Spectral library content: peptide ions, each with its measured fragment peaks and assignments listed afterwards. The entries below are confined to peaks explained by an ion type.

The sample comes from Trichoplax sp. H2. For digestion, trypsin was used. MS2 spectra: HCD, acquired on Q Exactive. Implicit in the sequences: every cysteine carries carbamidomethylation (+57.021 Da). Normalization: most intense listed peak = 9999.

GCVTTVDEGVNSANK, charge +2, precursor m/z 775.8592
mz:129.102 int:2001 y1-H2O
mz:133.043 int:4645 imm C(cam)
mz:147.112 int:2165 y1
mz:218.059 int:9999 b2
mz:261.155 int:653 y2
mz:273.121 int:523 int NSA
mz:317.127 int:2816 b3
mz:400.162 int:696 b4-H2O
mz:418.174 int:1852 b4
mz:419.223 int:962 y4
mz:501.213 int:956 b5-H2O
mz:516.235 int:912 y5-NH3
mz:533.266 int:2529 y5
mz:689.357 int:2757 y7
mz:818.400 int:1893 y8
mz:933.427 int:4828 y9
mz:1032.498 int:2488 y10
mz:1133.537 int:3765 y11
mz:1234.598 int:4920 y12
mz:1333.657 int:557 y13
How sure: 0.99

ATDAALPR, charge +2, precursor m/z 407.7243
mz:70.066 int:5242 imm P
mz:74.060 int:6148 imm T
mz:86.097 int:9666 imm L/I
mz:145.097 int:9999 a2
mz:155.081 int:4141 b2-H2O
mz:158.092 int:759 y1-NH3
mz:159.076 int:1076 int DA-CO
mz:173.092 int:6166 b2
mz:175.119 int:4163 y1
mz:187.071 int:1983 int DA
mz:217.080 int:1012 int TD
mz:255.144 int:2674 y2-NH3
mz:270.108 int:2569 b3-H2O
mz:272.171 int:3511 y2
mz:288.118 int:2630 b3
mz:359.155 int:909 b4
mz:385.255 int:3746 y3
mz:398.722 int:537 p-H2O²⁺
mz:456.292 int:5702 y4
mz:527.329 int:2974 y5
mz:642.356 int:2527 y6
How sure: 0.99

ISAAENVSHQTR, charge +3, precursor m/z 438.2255
mz:72.081 int:1328 imm V
mz:74.061 int:382 imm T
mz:84.045 int:586 imm E-H2O
mz:86.097 int:9999 imm L/I
mz:87.056 int:224 imm N
mz:101.071 int:475 imm Q
mz:102.055 int:529 imm E
mz:110.072 int:249 imm H
mz:115.087 int:431 int AA-CO
mz:131.082 int:574 int SA-CO
mz:143.082 int:407 int AA
mz:159.076 int:788 int SA
mz:173.092 int:119 int AE-CO
mz:173.128 int:827 a2
mz:175.119 int:749 y1
mz:183.113 int:724 b2-H2O
mz:201.087 int:344 int AE
mz:201.124 int:555 b2
mz:230.113 int:383 int QT
mz:276.167 int:143 y2
mz:404.224 int:375 y3
mz:421.216 int:327 y7²⁺
mz:476.732 int:113 y8-H2O²⁺
mz:521.255 int:236 y9²⁺
mz:541.286 int:250 y4
mz:628.319 int:592 y5
How sure: 0.99

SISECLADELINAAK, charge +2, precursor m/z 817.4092
mz:129.102 int:2014 y1-H2O
mz:130.086 int:508 y1-NH3
mz:133.043 int:1014 imm C(cam)
mz:147.113 int:834 y1
mz:173.128 int:9999 a2
mz:199.071 int:590 int SE-H2O
mz:201.123 int:2954 b2
mz:217.081 int:2025 int SE
mz:218.150 int:1019 y2
mz:243.133 int:576 int EL
mz:246.127 int:501 int CL-CO
mz:270.144 int:575 b3-H2O
mz:274.119 int:2263 int CL
mz:288.155 int:804 b3
mz:289.186 int:583 y3
mz:377.109 int:939 int SEC
mz:399.185 int:1130 b4-H2O
mz:403.227 int:3950 y4
mz:490.194 int:604 int ISEC
mz:516.313 int:1134 y5
mz:629.401 int:961 y6
mz:873.466 int:934 y8
mz:944.503 int:3037 y9
mz:1057.592 int:999 y10
mz:1217.601 int:1870 y11
mz:1346.652 int:574 y12
mz:1433.704 int:933 y13
How sure: 0.99

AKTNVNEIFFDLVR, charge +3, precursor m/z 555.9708
mz:84.045 int:1179 imm E-H2O
mz:84.081 int:1815 imm K-NH3
mz:86.097 int:9999 imm L/I
mz:87.056 int:426 imm N
mz:102.055 int:1422 imm E
mz:120.081 int:8388 imm F
mz:175.119 int:1926 y1
mz:200.139 int:360 b2
mz:244.092 int:302 int NE
mz:274.186 int:1926 y2
mz:314.670 int:227 b6²⁺
mz:379.197 int:281 b7²⁺
mz:387.271 int:1605 y3
mz:502.296 int:1493 y4
mz:649.365 int:2391 y5
mz:757.382 int:1166 b7
mz:796.435 int:2964 y6
mz:870.469 int:282 b8
How sure: 0.99

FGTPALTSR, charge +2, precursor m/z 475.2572
mz:70.066 int:8051 imm P
mz:74.061 int:2229 imm T
mz:86.097 int:9999 imm L/I
mz:120.081 int:5195 imm F
mz:131.082 int:335 int GT-CO
mz:141.102 int:416 int PA-CO
mz:159.078 int:716 int GT
mz:169.097 int:1135 int PA
mz:175.119 int:2981 y1
mz:177.101 int:383 a2
mz:197.128 int:362 int LT-H2O
mz:199.108 int:291 int TP
mz:205.097 int:3156 b2
mz:215.139 int:697 int LT
mz:306.144 int:758 b3
mz:322.688 int:3833 y6²⁺
mz:363.197 int:395 y3
mz:364.208 int:1522 y7-H2O²⁺
mz:392.719 int:461 y8-H2O²⁺
mz:547.315 int:2585 y5
mz:644.370 int:4035 y6
How sure: 0.85